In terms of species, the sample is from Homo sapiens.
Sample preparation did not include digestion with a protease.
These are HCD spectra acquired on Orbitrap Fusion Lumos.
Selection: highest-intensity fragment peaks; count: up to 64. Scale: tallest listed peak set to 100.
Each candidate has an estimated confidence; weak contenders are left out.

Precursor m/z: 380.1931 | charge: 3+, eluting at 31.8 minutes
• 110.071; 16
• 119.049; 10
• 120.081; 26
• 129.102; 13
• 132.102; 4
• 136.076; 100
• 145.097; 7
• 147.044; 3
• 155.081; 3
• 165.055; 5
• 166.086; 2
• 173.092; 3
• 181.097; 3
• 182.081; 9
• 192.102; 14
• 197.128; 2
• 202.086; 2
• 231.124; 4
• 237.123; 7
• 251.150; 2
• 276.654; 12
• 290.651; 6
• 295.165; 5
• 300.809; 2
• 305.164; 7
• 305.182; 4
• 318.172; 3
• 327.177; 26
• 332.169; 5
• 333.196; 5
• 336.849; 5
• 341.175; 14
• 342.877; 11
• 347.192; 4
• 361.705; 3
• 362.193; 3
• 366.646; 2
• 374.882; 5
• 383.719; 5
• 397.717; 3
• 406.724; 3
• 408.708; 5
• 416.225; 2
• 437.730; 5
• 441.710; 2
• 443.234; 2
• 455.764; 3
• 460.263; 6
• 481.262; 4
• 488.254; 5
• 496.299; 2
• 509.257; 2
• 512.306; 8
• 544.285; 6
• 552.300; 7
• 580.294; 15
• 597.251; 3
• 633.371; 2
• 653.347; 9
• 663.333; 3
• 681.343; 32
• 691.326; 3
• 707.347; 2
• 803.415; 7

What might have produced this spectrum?
YTASRQHLY (0.99)

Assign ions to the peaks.
182.081 (y1) | 295.165 (y2) | 803.415 (y6) | 437.730 (y7^2) | 488.254 (y8^2) | 707.347 (b6) | 237.123 (a2) | 416.225 (internal-TASR) | 443.234 (internal-ASRQ) | 509.257 (internal-SRQH) | 110.071 (immonium H) | 136.076 (immonium Y)

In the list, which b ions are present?
b6.

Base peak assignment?
That peak, m/z 136.076, is immonium Y: the immonium ion of tyrosine.

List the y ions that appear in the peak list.
y1, y2, y6, y7 and y8.